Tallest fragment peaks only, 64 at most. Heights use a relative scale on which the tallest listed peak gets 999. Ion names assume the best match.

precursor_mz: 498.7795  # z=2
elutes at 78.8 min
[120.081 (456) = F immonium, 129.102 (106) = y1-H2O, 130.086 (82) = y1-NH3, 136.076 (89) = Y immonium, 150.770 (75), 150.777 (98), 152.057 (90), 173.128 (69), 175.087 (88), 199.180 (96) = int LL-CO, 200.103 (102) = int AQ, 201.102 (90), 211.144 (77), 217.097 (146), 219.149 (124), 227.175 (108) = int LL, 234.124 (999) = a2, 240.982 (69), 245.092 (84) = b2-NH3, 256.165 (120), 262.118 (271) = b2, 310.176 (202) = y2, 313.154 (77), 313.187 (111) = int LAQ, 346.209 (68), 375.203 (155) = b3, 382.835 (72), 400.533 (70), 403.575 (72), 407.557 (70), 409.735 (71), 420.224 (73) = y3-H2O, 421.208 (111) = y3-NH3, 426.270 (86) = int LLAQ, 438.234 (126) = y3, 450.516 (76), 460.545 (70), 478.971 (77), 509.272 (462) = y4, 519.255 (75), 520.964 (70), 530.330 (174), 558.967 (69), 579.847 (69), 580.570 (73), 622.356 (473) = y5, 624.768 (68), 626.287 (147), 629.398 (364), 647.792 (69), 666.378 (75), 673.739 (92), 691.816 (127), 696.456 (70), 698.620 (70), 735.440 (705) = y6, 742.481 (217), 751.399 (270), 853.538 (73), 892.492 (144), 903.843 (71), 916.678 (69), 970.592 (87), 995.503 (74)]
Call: NFLLAQYK
Match probability: 99%
Calculated mass: 995.5440 Da
Error: +0.4 ppm
Cleavages seen: 5 of 7
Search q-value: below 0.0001
Protein's organism: Chlamydomonas reinhardtii
Neutral mass: 995.544 Da
Residues the ladder does not order: N1-F2, Y7-K8

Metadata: The analysed material came from Chlamydomonas reinhardtii. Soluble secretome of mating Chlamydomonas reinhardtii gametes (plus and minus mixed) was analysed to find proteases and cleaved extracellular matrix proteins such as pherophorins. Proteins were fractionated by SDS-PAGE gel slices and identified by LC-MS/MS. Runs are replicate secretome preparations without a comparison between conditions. Digestion of the proteins employed trypsin. The mass spectrometer used for acquisition was Orbitrap Fusion.